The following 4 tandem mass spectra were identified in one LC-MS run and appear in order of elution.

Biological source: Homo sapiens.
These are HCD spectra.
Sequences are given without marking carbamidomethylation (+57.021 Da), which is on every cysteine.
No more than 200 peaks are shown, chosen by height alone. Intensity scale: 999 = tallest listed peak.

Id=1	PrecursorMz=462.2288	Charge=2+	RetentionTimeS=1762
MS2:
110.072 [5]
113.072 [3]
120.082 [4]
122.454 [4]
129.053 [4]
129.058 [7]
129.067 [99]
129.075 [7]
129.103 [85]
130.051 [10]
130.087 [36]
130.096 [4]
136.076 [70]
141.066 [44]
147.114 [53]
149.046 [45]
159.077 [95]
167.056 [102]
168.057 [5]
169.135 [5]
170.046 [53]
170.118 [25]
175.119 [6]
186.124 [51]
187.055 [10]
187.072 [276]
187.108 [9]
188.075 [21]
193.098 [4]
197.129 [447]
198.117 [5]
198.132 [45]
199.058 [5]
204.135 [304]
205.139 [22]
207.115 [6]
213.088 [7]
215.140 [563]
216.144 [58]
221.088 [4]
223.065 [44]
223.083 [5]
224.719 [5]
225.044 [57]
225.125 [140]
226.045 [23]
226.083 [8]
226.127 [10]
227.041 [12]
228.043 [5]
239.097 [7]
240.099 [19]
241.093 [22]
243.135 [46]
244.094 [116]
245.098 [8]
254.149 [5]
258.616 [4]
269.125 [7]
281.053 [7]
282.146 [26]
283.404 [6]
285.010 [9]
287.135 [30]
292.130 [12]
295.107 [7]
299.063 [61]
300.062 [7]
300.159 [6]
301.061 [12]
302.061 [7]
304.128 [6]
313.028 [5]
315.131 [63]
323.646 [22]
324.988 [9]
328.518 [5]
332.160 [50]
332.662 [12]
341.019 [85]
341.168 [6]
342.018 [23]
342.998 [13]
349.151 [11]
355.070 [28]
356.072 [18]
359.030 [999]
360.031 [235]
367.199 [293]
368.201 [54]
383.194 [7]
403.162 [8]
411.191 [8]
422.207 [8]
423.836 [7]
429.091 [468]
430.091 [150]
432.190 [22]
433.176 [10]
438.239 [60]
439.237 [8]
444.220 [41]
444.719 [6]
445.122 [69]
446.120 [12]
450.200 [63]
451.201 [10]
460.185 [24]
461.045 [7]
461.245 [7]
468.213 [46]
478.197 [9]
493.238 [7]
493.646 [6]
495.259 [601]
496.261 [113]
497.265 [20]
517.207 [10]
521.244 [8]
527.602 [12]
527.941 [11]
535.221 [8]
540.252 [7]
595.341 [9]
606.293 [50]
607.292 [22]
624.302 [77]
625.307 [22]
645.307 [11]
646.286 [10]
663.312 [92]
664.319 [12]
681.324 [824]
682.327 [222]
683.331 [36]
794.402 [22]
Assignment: EIGEGAYGK
Certainty: very strong
Competing matches: none
Fragment ions:
129.067	int(GA)
129.103	y1-H2O
130.087	y1-NH3
136.076	Imm-Y
147.114	y1
159.077	int(GE-CO)
186.124	y2-H2O
187.072	int(GE)
187.108	y2-NH3
188.075	int(GE) isotope
204.135	y2
205.139	y2 isotope
215.140	a2
216.144	a2 isotope
225.125	b2-H2O
226.083	int(GEG-H2O)
226.127	b2-H2O isotope
243.135	b2
244.094	int(GEG)
245.098	int(GEG) isotope
282.146	b3-H2O
292.130	int(GAY)
300.159	b3
315.131	int(GEGA)
332.160	y7-H2O++
332.662	y7-H2O++ isotope
341.168	y7++
349.151	int(GAYG)
367.199	y3
368.201	y3 isotope
411.191	b4-H2O
438.239	y4
468.213	b5-H2O
495.259	y5
496.261	y5 isotope
497.265	y5 2nd isotope
606.293	y6-H2O
607.292	y6-H2O isotope
624.302	y6
625.307	y6 isotope
663.312	y7-H2O
664.319	y7-H2O isotope
681.324	y7
682.327	y7 isotope
683.331	y7 2nd isotope
794.402	y8

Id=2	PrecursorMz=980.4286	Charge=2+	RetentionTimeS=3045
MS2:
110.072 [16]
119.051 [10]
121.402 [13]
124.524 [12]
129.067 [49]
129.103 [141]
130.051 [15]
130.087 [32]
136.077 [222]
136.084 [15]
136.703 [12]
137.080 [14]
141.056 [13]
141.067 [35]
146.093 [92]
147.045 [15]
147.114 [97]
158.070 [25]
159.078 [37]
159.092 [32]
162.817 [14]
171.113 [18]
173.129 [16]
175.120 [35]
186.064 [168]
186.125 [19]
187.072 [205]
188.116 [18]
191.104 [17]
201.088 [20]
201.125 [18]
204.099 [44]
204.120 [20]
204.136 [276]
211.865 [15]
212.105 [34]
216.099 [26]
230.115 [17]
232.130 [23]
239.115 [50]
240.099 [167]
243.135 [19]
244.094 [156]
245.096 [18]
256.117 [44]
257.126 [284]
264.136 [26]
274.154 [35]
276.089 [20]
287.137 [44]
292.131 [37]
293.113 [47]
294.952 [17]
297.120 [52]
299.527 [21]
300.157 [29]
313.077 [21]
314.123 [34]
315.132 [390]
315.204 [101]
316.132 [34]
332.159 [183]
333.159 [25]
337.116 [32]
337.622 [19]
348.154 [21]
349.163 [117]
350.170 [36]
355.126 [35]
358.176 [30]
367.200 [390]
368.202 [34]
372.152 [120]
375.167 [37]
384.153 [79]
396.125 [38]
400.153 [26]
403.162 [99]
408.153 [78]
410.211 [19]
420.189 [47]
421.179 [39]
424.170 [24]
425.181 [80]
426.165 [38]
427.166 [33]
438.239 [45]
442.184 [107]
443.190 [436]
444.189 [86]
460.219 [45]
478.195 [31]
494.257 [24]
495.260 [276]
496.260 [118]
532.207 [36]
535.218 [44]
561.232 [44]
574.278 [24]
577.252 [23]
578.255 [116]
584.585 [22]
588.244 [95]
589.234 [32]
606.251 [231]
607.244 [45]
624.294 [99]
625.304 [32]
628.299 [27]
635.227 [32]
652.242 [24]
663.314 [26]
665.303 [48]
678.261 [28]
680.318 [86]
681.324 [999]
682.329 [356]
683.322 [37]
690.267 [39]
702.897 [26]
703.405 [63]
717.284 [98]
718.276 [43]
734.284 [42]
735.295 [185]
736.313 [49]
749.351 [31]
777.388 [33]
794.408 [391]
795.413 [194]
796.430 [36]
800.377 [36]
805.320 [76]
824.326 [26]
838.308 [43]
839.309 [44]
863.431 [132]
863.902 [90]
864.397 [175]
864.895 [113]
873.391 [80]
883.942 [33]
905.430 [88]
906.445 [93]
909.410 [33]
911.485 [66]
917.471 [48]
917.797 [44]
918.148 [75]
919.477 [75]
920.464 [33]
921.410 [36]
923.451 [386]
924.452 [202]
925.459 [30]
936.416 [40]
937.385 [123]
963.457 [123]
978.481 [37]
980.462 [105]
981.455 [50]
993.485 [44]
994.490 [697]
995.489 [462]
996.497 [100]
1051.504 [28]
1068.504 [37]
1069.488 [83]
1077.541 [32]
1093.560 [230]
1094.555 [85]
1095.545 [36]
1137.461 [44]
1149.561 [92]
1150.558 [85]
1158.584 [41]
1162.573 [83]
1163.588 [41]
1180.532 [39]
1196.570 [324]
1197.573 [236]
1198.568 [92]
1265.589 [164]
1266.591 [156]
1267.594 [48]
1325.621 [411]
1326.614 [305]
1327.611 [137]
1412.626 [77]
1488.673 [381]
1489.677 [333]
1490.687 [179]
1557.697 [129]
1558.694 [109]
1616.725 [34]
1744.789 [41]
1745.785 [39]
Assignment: [Carbamyl]-DQQYECVAEIGEGAYGK
Certainty: very strong
Competing matches: none
Fragment ions:
129.103	y1-H2O
130.087	y1-NH3
136.077	Imm-Y
137.080	Imm-Y isotope
147.114	y1
186.125	y2-H2O
204.136	y2
244.094	int(GEG)
245.096	int(GEG) isotope
292.131	int(GAY)
300.157	int(VAE)
315.132	int(GEGA)
316.132	int(GEGA) isotope
367.200	y3
368.202	y3 isotope
420.189	int(QQY)
438.239	y4
495.260	y5
496.260	y5 isotope
663.314	y7-H2O
681.324	y7
682.329	y7 isotope
777.388	y8-NH3
794.408	y8
795.413	y8 isotope
923.451	y9
924.452	y9 isotope
925.459	y9 2nd isotope
994.490	y10
995.489	y10 isotope
996.497	y10 2nd isotope
1093.560	y11
1094.555	y11 isotope

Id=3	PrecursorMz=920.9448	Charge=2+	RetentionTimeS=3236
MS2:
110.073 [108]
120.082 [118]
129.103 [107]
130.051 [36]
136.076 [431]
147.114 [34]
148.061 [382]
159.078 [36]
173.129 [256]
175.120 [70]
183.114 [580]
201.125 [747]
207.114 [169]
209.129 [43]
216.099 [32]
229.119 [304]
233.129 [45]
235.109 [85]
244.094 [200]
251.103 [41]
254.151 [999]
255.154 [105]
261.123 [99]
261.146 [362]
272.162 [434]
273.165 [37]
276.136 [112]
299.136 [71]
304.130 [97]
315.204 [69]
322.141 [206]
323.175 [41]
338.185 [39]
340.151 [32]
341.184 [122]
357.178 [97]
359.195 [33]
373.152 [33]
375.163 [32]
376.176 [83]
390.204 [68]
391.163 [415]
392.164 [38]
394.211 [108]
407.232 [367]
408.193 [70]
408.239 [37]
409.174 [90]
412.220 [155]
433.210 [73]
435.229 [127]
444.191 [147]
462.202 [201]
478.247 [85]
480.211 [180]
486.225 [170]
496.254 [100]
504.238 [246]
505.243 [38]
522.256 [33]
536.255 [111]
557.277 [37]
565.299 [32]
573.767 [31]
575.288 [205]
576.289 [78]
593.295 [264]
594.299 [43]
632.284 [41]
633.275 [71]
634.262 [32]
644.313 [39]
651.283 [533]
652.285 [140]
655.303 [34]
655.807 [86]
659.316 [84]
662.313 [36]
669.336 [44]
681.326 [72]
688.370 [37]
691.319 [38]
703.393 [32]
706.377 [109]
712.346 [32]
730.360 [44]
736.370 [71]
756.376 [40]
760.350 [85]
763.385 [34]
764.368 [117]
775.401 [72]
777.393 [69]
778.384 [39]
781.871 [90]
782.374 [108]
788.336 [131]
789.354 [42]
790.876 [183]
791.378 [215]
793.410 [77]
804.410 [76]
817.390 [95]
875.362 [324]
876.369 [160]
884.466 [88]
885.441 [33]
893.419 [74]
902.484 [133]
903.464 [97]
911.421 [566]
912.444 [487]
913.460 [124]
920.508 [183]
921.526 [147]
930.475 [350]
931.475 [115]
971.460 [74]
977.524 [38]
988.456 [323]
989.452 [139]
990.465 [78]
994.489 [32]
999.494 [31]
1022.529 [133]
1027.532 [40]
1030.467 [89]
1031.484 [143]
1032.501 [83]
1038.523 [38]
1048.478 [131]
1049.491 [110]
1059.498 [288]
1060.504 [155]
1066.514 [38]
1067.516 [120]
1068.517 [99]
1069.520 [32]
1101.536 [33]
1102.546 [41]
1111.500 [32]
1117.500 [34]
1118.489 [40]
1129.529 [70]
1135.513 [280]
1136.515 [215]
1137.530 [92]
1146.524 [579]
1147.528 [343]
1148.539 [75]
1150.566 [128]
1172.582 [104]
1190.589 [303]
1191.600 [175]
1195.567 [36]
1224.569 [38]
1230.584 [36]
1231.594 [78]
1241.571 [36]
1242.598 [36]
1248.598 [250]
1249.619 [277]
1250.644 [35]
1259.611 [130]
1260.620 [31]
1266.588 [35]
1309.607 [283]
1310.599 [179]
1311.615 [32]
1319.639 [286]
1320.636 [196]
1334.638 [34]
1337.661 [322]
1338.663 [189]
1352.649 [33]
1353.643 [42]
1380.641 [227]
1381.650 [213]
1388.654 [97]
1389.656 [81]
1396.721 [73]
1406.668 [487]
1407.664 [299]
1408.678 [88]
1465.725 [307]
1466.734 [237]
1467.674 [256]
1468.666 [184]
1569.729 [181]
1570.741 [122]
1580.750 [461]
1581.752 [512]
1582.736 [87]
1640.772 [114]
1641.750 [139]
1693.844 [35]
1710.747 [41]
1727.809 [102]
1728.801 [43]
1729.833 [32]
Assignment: ISAYSALSHPYFQDLE
Certainty: very strong
Competing matches: none
Fragment ions:
110.073	Imm-H
120.082	Imm-F
130.051	y1-H2O
136.076	Imm-Y
148.061	y1
159.078	int(SA)
173.129	a2
183.114	b2-H2O
201.125	b2
207.114	int(AY-CO)
216.099	int(QD-CO)
229.119	int(DL)
233.129	int(PY-CO)
235.109	int(AY)
244.094	int(QD)
251.103	int(YS)
254.151	b3-H2O
255.154	b3-H2O isotope
261.123	int(PY)
261.146	y2
272.162	b3
273.165	b3 isotope
276.136	int(FQ)
304.130	int(SAY-H2O)
322.141	int(SAY)
338.185	int(LSH)
357.178	int(QDL)
359.195	int(SALS)
376.176	y3
391.163	int(FQD)
392.164	int(FQD) isotope
407.232	a4
408.193	int(PYF)
408.239	a4 isotope
409.174	int(SAYS)
435.229	b4
486.225	y4-H2O
504.238	y4
505.243	y4 isotope
522.256	b5
536.255	int(PYFQ)
565.299	a6
575.288	b6-H2O
576.289	b6-H2O isotope
593.295	b6
594.299	b6 isotope
651.283	int(PYFQD)
652.285	int(PYFQD) isotope
669.336	b12++
688.370	b7-H2O
706.377	b7
764.368	int(PYFQDL)
775.401	b8-H2O
781.871	b14-H2O++
782.374	b14-NH3++
790.876	b14++
791.378	b14++ isotope
793.410	b8
893.419	y7-H2O
902.484	a9
911.421	y7
912.444	prec-NH3++
930.475	b9
931.475	b9 isotope
1027.532	b10
1030.467	y8-H2O
1048.478	y8
1117.500	y9-H2O
1118.489	y9-NH3
1135.513	y9
1136.515	y9 isotope
1172.582	b11-H2O
1190.589	b11
1191.600	b11 isotope
1230.584	y10-H2O
1248.598	y10
1319.639	y11
1320.636	y11 isotope
1337.661	b12
1338.663	b12 isotope
1388.654	y12-H2O
1389.656	y12-H2O isotope
1406.668	y12
1407.664	y12 isotope
1408.678	y12 2nd isotope
1465.725	b13
1466.734	b13 isotope
1569.729	y13
1570.741	y13 isotope
1580.750	b14
1581.752	b14 isotope
1640.772	y14
1693.844	b15
1727.809	y15
1728.801	y15 isotope

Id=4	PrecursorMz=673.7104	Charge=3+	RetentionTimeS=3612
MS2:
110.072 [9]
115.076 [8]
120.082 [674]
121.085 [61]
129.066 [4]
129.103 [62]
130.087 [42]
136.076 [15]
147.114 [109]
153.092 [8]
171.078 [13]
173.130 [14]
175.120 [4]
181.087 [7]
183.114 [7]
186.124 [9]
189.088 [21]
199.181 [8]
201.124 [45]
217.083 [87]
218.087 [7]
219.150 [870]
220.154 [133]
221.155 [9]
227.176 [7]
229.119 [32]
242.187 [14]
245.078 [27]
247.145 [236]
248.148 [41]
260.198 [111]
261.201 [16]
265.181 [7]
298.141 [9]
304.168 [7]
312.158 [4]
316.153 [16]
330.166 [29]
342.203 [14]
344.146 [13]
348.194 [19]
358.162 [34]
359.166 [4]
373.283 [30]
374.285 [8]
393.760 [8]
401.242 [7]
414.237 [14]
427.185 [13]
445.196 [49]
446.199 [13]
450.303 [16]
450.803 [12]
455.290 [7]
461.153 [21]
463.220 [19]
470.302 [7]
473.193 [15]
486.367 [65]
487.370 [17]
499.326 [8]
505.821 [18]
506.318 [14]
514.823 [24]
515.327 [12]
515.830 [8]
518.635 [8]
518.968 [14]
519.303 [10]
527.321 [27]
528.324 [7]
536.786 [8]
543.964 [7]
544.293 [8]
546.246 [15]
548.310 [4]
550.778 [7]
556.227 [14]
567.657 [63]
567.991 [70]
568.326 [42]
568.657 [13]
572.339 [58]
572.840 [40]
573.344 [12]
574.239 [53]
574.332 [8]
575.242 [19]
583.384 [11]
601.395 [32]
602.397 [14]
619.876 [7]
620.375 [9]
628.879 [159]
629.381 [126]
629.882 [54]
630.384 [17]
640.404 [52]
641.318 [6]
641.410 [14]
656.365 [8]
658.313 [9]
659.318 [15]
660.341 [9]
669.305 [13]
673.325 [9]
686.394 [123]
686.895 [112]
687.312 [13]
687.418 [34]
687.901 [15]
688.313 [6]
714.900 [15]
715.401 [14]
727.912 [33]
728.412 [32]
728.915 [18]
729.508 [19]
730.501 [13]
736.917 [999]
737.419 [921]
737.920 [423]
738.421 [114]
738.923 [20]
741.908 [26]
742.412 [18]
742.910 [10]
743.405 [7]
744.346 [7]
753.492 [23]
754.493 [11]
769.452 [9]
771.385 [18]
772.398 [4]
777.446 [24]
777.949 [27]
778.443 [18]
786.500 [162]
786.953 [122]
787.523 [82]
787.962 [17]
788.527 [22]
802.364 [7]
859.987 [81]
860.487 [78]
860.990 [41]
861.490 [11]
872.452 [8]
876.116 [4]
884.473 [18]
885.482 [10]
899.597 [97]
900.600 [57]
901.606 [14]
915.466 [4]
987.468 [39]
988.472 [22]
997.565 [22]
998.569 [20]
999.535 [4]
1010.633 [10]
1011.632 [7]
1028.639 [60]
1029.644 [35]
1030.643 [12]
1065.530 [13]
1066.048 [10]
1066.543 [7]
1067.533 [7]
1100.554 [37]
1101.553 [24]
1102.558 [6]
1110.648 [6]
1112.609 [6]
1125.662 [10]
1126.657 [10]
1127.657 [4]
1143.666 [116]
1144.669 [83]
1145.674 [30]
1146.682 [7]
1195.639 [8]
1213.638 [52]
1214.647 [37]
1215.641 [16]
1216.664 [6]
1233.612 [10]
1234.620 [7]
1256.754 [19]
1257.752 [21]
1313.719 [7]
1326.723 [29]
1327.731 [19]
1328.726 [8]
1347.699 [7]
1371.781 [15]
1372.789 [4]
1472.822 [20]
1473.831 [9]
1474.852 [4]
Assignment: [Carbamyl]-EKFVTDIDELGKDLLLK
Certainty: very strong
Competing matches: none
Fragment ions:
120.082	Imm-F
121.085	Imm-F isotope
129.103	y1-H2O
130.087	y1-NH3
147.114	y1
173.130	int(VT-CO)
183.114	int(VT-H2O)
186.124	int(GK)
189.088	int(TD-CO)
199.181	int(LL-CO)
201.124	int(VT)
217.083	int(TD)
218.087	int(TD) isotope
219.150	int(FV-CO)
220.154	int(FV-CO) isotope
221.155	int(FV-CO) 2nd isotope
227.176	int(LL)
229.119	int(DI)
242.187	y2-H2O
245.078	int(DE)
247.145	int(FV)
248.148	int(FV) isotope
260.198	y2
261.201	y2 isotope
298.141	int(VTD-H2O)
312.158	int(TDI-H2O)
316.153	int(VTD)
330.166	int(TDI)
342.203	int(DLL)
344.146	int(DID)
348.194	int(FVT)
358.162	int(IDE)
359.166	int(IDE) isotope
373.283	y3
374.285	y3 isotope
393.760	y7++
414.237	int(LGKD)
445.196	int(TDID)
446.199	int(TDID) isotope
450.303	y8++
450.803	y8++ isotope
455.290	int(DLLL)
463.220	int(FVTD)
470.302	int(KDLL)
473.193	int(DIDE)
486.367	y4
487.370	y4 isotope
505.821	y9-H2O++
506.318	y9-H2O++ isotope
514.823	y9++
515.327	y9++ isotope
515.830	y9++ 2nd isotope
572.339	y10++
572.840	y10++ isotope
573.344	y10++ 2nd isotope
583.384	y5-H2O
601.395	y5
602.397	y5 isotope
619.876	y11-H2O++
620.375	y11-H2O++ isotope
628.879	y11++
629.381	y11++ isotope
629.882	y11++ 2nd isotope
630.384	y11++ 3rd isotope
686.394	y12++
686.895	y12++ isotope
727.912	y13-H2O++
728.412	y13-H2O++ isotope
728.915	y13-H2O++ 2nd isotope
736.917	y13++
737.419	y13++ isotope
737.920	y13++ 2nd isotope
738.421	y13++ 3rd isotope
777.446	y14-H2O++
777.949	y14-H2O++ isotope
859.987	y15++
860.487	y15++ isotope
860.990	y15++ 2nd isotope
861.490	y15++ 3rd isotope
899.597	y8
900.600	y8 isotope
901.606	y8 2nd isotope
1010.633	y9-H2O
1011.632	y9-H2O isotope
1028.639	y9
1029.644	y9 isotope
1030.643	y9 2nd isotope
1125.662	y10-H2O
1126.657	y10-H2O isotope
1127.657	y10-H2O 2nd isotope
1143.666	y10
1144.669	y10 isotope
1145.674	y10 2nd isotope
1146.682	y10 3rd isotope
1233.612	b10
1234.620	b10 isotope
1256.754	y11
1257.752	y11 isotope
1371.781	y12
1372.789	y12 isotope
1472.822	y13
1473.831	y13 isotope